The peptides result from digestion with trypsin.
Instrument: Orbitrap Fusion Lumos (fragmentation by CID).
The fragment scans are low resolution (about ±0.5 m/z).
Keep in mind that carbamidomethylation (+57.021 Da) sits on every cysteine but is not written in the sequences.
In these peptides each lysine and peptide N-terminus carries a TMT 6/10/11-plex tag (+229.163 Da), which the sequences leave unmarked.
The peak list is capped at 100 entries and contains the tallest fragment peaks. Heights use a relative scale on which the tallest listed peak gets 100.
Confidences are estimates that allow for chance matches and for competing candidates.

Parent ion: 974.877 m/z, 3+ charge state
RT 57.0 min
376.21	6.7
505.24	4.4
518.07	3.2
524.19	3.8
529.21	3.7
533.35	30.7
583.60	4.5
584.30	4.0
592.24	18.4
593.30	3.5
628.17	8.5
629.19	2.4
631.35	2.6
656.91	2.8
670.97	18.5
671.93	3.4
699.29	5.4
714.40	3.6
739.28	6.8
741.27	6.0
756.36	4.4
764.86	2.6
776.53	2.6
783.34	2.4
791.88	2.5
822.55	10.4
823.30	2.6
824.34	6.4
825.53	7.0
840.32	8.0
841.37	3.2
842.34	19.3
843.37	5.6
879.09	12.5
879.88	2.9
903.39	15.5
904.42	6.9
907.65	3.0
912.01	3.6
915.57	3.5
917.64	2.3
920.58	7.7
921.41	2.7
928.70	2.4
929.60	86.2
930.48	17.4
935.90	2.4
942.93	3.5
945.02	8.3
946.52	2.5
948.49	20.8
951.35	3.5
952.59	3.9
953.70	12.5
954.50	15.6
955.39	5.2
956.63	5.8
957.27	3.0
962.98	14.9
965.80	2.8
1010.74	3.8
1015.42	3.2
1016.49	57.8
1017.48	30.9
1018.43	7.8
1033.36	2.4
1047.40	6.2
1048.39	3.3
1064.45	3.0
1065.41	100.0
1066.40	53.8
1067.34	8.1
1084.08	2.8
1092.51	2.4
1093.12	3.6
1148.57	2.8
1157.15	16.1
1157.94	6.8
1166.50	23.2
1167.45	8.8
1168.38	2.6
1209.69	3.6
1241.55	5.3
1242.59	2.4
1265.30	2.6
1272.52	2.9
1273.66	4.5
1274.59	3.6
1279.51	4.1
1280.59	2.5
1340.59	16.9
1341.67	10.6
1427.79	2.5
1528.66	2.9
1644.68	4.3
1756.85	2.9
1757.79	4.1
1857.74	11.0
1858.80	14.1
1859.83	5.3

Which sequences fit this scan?
IWGLGFLPQVSTDLTPQTFSEK (prob. 0.99)

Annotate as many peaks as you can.
376.21	y1
505.24	y2
592.24	y3
840.32	y5
1065.41	y7
533.35	y7^2
1166.50	y8
1279.51	y9
791.88	y12^2
953.70	y15^2
529.21	b2
699.29	b4
756.36	b5
903.39	b6
1016.49	b7
1241.55	b9
1340.59	b10
670.97	b10^2
1427.79	b11
714.40	b11^2
1528.66	b12
764.86	b12^2
822.55	b13^2
1756.85	b14
879.09	b14^2
929.60	b15^2
1092.51	b18^2
1209.69	b20^2
951.35	y6-17
1047.40	y7-18
1148.57	y8-18
945.02	y15-18^2
1157.15	b19-18^2
593.30	y3+i
904.42	b6+i
1017.48	b7+i
1066.40	y7+i
1167.45	y8+i
1242.59	b9+i
1280.59	y9+i
1341.67	b10+i

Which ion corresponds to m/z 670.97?
The m/z 670.97 peak is b10^2, meaning the first 10 residues (IWGLGFLPQV), charge 2+.

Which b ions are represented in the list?
b2, b4, b5, b6, b7, b9, b10, b11, b12, b13, b14, b15, b18 and b20.